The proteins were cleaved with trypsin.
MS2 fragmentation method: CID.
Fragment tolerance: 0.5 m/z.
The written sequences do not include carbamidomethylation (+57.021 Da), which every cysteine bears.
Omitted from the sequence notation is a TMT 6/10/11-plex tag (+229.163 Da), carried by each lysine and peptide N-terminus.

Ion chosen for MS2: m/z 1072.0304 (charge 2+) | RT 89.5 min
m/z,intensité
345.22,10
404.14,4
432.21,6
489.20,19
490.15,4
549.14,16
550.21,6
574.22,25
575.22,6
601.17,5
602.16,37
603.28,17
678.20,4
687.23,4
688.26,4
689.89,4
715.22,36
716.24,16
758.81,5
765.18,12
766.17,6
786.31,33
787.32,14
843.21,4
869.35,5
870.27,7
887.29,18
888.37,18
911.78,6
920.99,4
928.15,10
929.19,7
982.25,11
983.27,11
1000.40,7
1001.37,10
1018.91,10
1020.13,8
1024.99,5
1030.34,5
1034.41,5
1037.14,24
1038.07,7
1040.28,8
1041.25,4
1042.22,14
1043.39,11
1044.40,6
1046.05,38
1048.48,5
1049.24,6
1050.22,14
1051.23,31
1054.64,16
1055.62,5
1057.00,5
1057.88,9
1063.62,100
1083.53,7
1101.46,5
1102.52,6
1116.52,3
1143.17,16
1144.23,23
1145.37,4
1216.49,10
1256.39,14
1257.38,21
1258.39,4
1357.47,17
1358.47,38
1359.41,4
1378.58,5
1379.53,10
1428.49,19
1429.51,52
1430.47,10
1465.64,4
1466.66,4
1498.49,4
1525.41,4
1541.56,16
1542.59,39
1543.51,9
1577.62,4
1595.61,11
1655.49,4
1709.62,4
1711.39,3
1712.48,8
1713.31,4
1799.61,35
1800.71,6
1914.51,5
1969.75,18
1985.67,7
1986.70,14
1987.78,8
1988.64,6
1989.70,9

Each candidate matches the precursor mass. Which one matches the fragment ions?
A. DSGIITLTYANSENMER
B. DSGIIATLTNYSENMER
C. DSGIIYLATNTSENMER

It is B, DSGIIATLTNYSENMER.

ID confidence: 99%
Fragment ions: 345.22 is b1, 404.14 is a2, 432.21 is b2, 489.20 is b3, 490.15 is b3 isotope, 549.14 is y4, 550.21 is y4 isotope, 574.22 is a4, 602.16 is b4, 603.28 is b4 isotope, 678.20 is y5, 687.23 is a5, 715.22 is b5, 716.24 is b5 isotope, 765.18 is y6, 766.17 is y6 isotope, 786.31 is b6, 787.32 is b6 isotope, 869.35 is b7-H2O, 887.29 is b7, 928.15 is y7, 929.19 is y7 isotope, 1000.40 is b8, 1042.22 is y8, 1043.39 is y8 isotope, 1083.53 is b9-H2O, 1101.46 is b9, 1256.39 is y10, 1357.47 is y11, 1378.58 is b11, 1428.49 is y12, 1465.64 is b12, 1466.66 is b12 isotope, 1541.56 is y13, 1577.62 is b13-NH3